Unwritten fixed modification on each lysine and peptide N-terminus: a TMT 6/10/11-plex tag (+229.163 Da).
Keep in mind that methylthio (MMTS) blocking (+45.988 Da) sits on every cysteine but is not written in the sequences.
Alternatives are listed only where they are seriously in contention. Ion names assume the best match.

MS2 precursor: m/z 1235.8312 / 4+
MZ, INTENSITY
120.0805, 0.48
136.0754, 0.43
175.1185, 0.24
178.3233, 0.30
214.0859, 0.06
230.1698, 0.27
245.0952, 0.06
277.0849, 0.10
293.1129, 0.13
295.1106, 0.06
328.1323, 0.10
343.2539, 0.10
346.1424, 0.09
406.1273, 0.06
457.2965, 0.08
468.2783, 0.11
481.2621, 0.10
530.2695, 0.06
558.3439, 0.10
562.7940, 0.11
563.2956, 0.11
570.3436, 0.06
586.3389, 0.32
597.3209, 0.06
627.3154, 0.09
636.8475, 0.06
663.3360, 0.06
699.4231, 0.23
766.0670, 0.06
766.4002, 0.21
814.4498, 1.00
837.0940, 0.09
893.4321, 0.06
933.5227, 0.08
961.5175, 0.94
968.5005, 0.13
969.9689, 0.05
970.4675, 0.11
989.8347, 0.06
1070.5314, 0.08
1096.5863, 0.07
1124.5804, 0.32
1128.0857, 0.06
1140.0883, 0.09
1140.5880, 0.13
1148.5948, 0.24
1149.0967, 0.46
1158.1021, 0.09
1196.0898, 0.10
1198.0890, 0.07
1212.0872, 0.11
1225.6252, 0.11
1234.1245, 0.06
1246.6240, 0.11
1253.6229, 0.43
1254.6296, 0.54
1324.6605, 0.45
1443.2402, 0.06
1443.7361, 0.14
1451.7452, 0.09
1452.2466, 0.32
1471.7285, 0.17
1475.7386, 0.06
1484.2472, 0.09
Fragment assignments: 175.1185 y1, 468.2783 y3, 597.3209 y4, 530.2695 y8++, 343.2539 b1, 457.2965 b2, 586.3389 b3, 699.4231 b4, 814.4498 b5, 961.5175 b6, 1124.5804 b7, 1253.6229 b8, 1324.6605 b9, 1471.7285 b10, 1140.5880 y9-H2O, 969.9689 y16-H3PO4++, 1148.5948 y17-H3PO4++, 1254.6296 y19-H3PO4++, 558.3439 a3, 933.5227 a6, 1096.5863 a7, 1225.6252 a8, 1443.7361 a10, 245.0952 int(PM(ox)), 277.0849 int(M(ox)E), 293.1129 int(YE), 295.1106 int(FM(ox)), 328.1323 int(PM(ox)T-H2O), 346.1424 int(PM(ox)T), 406.1273 int(M(ox)EE), 570.3436 int(PDK), 120.0805 imm(F), 136.0754 imm(Y), 230.1698 intact tag, 970.4675 y16-H3PO4++ 13C, 1149.0967 y17-H3PO4++ 13C
Sequence: LNEIDFYEAFM(ox)EEPM(ox)TIPDKPNS(ph)EEEIVSFVEEHRR (prob. 0.45); or LNEIDFYEAFM(ox)EEPM(ox)TIPDKPNSEEEIVS(ph)FVEEHRR (prob. 0.45)
From protein: Calsequestrin-1 (Casq1, O09165)
Protein's organism: Mus musculus
Observed mass: 4939.296 Da

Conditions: Source species: Mus musculus. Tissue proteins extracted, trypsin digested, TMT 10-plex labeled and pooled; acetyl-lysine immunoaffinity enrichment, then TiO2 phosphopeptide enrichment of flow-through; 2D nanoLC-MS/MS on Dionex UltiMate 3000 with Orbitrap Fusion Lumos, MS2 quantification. Sample conditions: strain: C57BL/6J; material: quadriceps muscle; extract: TiO2 phosphopeptide enrichment (acetyl-lysine flow-through); sex: female; mixed groups: young, aged, aged + Corylin, pooled reference. Digest: trypsin. These spectra were measured on Orbitrap Fusion Lumos.